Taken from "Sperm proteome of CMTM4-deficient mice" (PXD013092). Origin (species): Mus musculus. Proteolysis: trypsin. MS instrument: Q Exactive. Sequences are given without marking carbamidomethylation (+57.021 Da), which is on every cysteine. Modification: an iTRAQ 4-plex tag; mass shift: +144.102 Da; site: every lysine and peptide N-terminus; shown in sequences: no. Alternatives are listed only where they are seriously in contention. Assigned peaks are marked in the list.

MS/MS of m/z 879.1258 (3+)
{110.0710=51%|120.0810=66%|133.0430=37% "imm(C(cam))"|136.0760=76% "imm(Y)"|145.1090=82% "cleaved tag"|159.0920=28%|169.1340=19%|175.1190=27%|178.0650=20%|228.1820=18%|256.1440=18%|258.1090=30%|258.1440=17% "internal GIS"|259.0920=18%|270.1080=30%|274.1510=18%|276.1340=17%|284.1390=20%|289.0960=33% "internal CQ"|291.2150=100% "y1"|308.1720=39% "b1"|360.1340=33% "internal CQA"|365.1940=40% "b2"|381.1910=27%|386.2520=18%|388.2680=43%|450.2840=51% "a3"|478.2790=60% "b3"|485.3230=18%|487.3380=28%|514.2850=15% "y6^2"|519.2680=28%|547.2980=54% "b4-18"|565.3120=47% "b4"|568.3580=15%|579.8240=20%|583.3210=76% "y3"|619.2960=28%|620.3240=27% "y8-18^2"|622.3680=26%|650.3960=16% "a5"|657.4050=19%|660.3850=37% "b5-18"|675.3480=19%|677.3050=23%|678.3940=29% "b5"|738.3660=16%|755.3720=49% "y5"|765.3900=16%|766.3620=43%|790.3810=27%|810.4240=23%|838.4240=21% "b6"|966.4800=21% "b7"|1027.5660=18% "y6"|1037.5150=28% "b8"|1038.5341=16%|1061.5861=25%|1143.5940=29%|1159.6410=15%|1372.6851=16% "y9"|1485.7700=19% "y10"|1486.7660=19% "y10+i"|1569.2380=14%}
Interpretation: YGISLCQAILDETKGDYEK
Confidence: confident, 99%
Mods: only the fixed ones
Monoisotopic mass: 2634.3576 Da
Intensity explained: 54%
Bond coverage: 14 of 18
Protein match: Annexin A1 (Anxa1, P10107)
Protein's organism: Mus musculus
Precursor neutral mass: 2634.356 Da
Order taken from the database: D11-T13, G15-D16, Y17-E18